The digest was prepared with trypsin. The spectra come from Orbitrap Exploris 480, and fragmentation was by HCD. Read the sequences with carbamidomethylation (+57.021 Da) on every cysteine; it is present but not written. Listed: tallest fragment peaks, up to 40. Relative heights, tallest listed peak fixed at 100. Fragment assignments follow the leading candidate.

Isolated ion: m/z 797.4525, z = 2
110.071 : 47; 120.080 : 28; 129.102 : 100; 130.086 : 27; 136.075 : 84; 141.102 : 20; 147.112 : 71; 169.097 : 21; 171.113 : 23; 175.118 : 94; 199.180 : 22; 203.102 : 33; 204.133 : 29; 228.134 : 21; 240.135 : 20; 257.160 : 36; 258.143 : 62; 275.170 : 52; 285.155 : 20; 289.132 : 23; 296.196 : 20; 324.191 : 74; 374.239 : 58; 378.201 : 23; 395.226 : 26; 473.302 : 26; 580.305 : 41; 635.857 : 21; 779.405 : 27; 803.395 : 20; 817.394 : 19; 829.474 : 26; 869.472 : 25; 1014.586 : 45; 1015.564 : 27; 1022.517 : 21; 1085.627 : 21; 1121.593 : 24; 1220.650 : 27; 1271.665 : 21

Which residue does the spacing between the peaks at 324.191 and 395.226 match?
The gap amounts to 71.035; the matching residue is alanine (A) at residue mass 71.037.

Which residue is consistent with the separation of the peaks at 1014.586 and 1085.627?
Peak-to-peak difference 71.041; matches alanine (A), residue mass 71.037.

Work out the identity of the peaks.
147.11	y(1)
275.17	y(2)
374.24	y(3)
473.30	y(4)
829.47	y(8)
1014.59	y(10)
1085.63	y(11)
635.86	y(13) 2+
324.19	b(3)
395.23	b(4)
580.31	b(6)
1022.52	b(11)
1121.59	b(12)
1220.65	b(13)
129.10	y(1)-H2O
130.09	y(1)-NH3
257.16	y(2)-H2O
258.14	y(2)-NH3
378.20	b(4)-NH3
296.20	a(3)
171.11	internal-VA
228.13	internal-VQ
285.16	internal-VAN

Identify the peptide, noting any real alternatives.
(pyro)-QIVANAGKEGAVVVQK, near certain, 99%

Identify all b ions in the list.
b3, b4, b6, b11, b12 and b13.

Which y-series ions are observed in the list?
y1, y2, y3, y4, y8, y10, y11 and y13.

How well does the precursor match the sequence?
The m/z should be 797.4516 in theory, so the error is +1.2 ppm.